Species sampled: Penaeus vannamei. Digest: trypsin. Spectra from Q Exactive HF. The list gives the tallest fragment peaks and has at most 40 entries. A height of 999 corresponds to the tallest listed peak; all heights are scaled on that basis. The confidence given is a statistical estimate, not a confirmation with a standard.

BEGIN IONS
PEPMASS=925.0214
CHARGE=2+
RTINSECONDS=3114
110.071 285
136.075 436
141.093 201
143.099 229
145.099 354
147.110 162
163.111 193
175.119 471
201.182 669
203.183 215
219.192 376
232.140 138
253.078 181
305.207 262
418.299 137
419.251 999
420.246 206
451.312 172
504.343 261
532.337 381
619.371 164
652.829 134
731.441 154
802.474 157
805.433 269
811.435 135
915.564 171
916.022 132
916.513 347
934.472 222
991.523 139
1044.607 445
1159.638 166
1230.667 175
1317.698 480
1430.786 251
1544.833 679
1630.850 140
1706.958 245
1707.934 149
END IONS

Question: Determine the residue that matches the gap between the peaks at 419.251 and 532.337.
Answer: Here the gap is 113.086, a match for leucine or isoleucine (L/I) with its residue mass of 113.084.

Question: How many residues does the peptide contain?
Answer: A total of 15 residues.

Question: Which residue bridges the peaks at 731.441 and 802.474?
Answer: The residue matching the gap of 71.033 is alanine (A), residue mass 71.037.

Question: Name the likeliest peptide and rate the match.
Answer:
  [+304.2054]-NLSADELASLSVLGR, very strong

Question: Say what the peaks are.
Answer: y1 +R = 175.119, y2 +G = 232.140, y7 = 731.441, y8 +A = 802.474, y9 +L = 915.564, y10 +E = 1044.607, y11 +D = 1159.638, y12 +A = 1230.667, y13 +S = 1317.698, y14 +L = 1430.786, b1 +[+304.2054]-N = 419.251, b2 +L = 532.337, b3 +S = 619.371, b5 +AD = 805.433, b6 +E = 934.472, a2 = 504.343, prec-H2O 2+ = 916.022, prec-NH3 2+ = 916.513

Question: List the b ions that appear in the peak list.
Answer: b1, b2, b3, b5 and b6.

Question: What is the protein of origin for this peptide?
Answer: Putative glycoprotein 3-alpha-L-fucosyltransferase A-like (C7M84_011049, A0A423T2D4), residues 208 to 222.